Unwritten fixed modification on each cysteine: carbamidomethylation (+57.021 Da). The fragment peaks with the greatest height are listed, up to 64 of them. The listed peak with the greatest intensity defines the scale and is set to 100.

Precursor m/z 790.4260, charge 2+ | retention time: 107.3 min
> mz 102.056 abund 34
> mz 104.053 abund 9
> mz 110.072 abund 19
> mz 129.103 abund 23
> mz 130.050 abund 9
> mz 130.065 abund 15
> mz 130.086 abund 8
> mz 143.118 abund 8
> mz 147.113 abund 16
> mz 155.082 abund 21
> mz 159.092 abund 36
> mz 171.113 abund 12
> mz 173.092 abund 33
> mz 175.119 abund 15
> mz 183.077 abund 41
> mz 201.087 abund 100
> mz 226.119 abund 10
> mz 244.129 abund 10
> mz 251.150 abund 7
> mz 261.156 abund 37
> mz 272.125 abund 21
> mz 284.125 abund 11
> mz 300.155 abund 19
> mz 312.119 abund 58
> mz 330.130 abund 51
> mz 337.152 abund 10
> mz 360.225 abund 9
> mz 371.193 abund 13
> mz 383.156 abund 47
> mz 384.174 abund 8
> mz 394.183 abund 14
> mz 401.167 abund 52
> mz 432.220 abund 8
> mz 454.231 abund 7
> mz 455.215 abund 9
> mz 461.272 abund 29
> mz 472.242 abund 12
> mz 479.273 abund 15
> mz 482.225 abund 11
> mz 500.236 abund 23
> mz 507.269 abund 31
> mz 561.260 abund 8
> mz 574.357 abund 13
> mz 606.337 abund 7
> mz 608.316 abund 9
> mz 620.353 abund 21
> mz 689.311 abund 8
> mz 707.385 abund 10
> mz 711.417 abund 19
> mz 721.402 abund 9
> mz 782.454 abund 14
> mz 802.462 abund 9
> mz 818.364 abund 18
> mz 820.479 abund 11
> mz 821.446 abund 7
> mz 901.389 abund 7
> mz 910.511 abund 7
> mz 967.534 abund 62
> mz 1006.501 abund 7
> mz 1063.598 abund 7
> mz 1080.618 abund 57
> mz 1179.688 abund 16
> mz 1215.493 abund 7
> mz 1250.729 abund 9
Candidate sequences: {"EAEAVLGQAHITVNK": "high"}
Mods: none; Monoisotopic mass: 1578.8366 Da; Error: +0.6 ppm; Matched intensity: 70%; Bonds covered: 13 of 14; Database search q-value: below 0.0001; Protein match: Serine hydroxymethyltransferase 2 (glyA2, Q7WFD2); Position in protein: 329-343; Species: Bordetella bronchiseptica; Order not shown by the fragments: E1-A2
Peaks accounted for:
ion	m/z
a1+	102.056
H immonium	110.072
y1-H2O+	129.103
y1-NH3+	130.086
y1+	147.113
a2+	173.092
b2-H2O+	183.077
b2+	201.087
y2-NH3+	244.129
int(HI)	251.150
y2+	261.156
int(AEA)	272.125
b3-H2O+	312.119
b3+	330.130
y3+	360.225
int(AEAV)	371.193
b4-H2O+	383.156
int(GQAH)	394.183
b4+	401.167
y4+	461.272
a5+	472.242
b5-H2O+	482.225
b5+	500.236
y5+	574.357
y6+	711.417
y7+	782.454
y8+	910.511
y9+	967.534
b10+	1006.501
y10-NH3+	1063.598
y10+	1080.618
y11+	1179.688
y12+	1250.729
Probably mixed in: LGETHDGSATMDWM[Oxidation]EQEQER/3 at m/z 789.33, with b2+ 171.113, y1+ 175.119, b3+ 300.155, y3+ 432.220, y4+ 561.260, y6+ 818.364, b12+ 1215.493

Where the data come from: The sample was prepared from Bordetella bronchiseptica. Proteins were cut into peptides with trypsin. The mass spectrometer was Q Exactive.